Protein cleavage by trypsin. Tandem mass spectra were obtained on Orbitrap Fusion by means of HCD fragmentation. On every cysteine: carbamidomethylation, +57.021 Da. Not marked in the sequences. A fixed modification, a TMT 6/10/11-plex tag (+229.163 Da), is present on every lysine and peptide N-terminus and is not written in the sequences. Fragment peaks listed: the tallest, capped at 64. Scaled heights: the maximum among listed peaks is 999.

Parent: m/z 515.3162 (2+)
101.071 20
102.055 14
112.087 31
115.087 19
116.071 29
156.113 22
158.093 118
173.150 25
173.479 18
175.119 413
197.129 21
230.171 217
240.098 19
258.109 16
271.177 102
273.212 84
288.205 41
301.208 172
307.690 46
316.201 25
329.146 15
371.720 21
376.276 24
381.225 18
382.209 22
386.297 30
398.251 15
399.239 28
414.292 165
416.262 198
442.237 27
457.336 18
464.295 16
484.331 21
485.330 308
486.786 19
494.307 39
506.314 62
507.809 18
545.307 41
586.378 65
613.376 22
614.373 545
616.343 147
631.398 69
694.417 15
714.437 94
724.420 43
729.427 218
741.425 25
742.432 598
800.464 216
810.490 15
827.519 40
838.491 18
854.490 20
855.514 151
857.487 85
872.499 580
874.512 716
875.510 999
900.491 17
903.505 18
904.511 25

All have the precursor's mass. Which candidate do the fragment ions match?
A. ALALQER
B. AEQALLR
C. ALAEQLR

C

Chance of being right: 0.99
Explained peaks: 175.119: y_1, 288.205: y_2, 416.262: y_3, 545.307: y_4, 616.343: y_5, 729.427: y_6, 301.208: b_1, 414.292: b_2, 485.330: b_3, 614.373: b_4, 742.432: b_5, 855.514: b_6, 158.093: y_1-NH3, 271.177: y_2-NH3, 398.251: y_3-H2O, 399.239: y_3-NH3, 724.420: b_5-H2O, 838.491: b_6-NH3, 273.212: a_1, 386.297: a_2, 457.336: a_3, 586.378: a_4, 714.437: a_5, 827.519: a_6, 506.314: p-H2O++, 240.098: internal-EQ-H2O, 258.109: internal-EQ, 329.146: internal-AEQ, 101.071: Q immonium, 102.055: E immonium, 112.087: R-NH3 immonium, 230.171: tag ion